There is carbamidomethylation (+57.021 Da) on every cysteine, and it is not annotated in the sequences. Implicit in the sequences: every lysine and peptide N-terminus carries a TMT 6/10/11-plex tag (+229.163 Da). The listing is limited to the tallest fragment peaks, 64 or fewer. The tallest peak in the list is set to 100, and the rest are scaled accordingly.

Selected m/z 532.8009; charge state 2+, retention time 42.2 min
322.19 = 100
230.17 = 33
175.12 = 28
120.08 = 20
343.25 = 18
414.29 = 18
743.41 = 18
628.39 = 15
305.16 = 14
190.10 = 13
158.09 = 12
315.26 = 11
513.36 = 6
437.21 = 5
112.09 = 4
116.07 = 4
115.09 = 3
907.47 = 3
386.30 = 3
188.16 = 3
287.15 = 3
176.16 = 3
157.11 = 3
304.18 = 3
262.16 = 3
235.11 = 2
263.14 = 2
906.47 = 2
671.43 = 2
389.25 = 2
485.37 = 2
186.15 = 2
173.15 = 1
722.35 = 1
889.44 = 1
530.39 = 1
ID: LAAE[Methyl]DFR
Reliability: probable, 90%
Modified residues: methylation on E4; Mass error: +0.7 ppm; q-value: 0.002; Precursor neutral mass: 1063.587 Da
Fragment ions:
322.19 y2
230.17 tag ion
175.12 y1
120.08 immonium F
343.25 b1
414.29 b2
743.41 b5
628.39 b4
305.16 y2-NH3
158.09 y1-NH3
315.26 a1
437.21 y3
112.09 immonium R-NH3
386.30 a2
157.11 y1-H2O
304.18 y2-H2O
722.35 y6

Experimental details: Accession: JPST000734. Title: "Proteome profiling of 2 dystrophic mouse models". The sample derives from Mus musculus. Experimental condition: strain: C57BL/6 background; material: tibialis anterior muscle; health: mixed: healthy and Duchenne muscular dystrophy models; multiplexed genotypes: wild type, mdx, mdx52 (3 mice each); fraction: IEF fraction 26. Peptides were produced with trypsin as the protease. Acquisition details: instrument Q Exactive, fragmentation HCD.